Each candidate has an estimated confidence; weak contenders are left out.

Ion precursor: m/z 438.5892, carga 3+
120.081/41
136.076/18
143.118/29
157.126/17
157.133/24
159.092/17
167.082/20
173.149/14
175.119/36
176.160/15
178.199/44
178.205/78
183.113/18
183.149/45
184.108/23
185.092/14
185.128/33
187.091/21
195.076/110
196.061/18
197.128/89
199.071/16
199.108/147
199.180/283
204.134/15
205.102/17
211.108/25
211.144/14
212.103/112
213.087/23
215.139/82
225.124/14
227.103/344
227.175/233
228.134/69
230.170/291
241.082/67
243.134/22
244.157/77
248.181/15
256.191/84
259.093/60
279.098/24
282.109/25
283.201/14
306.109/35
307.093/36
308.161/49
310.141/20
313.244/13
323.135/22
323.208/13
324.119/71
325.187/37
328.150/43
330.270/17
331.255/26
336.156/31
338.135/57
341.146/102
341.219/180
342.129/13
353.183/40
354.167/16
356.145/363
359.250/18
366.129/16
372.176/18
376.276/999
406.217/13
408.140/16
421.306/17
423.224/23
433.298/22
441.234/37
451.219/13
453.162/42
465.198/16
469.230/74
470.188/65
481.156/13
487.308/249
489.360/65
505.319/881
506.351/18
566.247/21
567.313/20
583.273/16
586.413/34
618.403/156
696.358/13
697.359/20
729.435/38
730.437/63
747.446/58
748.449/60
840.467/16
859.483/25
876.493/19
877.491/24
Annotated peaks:
376.28 y1 +K(+229.16)
505.32 y2 +E
618.40 y3 +I
747.45 y4 +E
876.49 y5 +E
325.19 y6^3 +P
227.18 b2 +IL
341.22 b3 +N
567.31 b5 +PE
696.36 b6 +E
359.25 y1-17
487.31 y2-18
244.16 y2-18^2
729.44 y4-18
323.21 b3-18
199.18 a2
184.11 NP-28 internal
199.11 PE-28 internal
212.10 NP internal
215.14 EI-28 internal
225.12 EI-18 internal
227.10 PE internal
228.13 LN internal
241.08 EE-18 internal
243.13 EI internal
259.09 EE internal
323.14 NPE-18 internal
338.14 PEE-18 internal
341.15 NPE internal
354.17 EEI-18 internal
356.15 PEE internal
372.18 EEI internal
469.23 PEEI internal
470.19 NPEE internal
230.17 cleaved tag
Top candidate: ILNPEEIEK(+229.16) [99%]
Modified residues: a TMT 6/10/11-plex tag on K9
Elemental formula: C56[13C]4H101N12[15N]O19
Intensity explained: 73%
Bond coverage: 7 of 8
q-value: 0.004
Order not fixed by the main ion series: none

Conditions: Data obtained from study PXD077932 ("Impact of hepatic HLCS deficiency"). The sample was prepared from Mus musculus. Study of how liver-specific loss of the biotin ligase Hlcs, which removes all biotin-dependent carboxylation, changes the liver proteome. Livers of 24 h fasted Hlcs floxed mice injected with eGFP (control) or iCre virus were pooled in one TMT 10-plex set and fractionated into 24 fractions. Conditions of this sample: run type: fraction series; material: liver; genotype: Hlcs floxed; time: 24 h fasted; tmt mix: eGFP-injected control and iCre-injected Hlcs liver knockout; fraction: 19. The peptides result from digestion with trypsin. Instrument used: Orbitrap Fusion Lumos. Fragmentation used: HCD.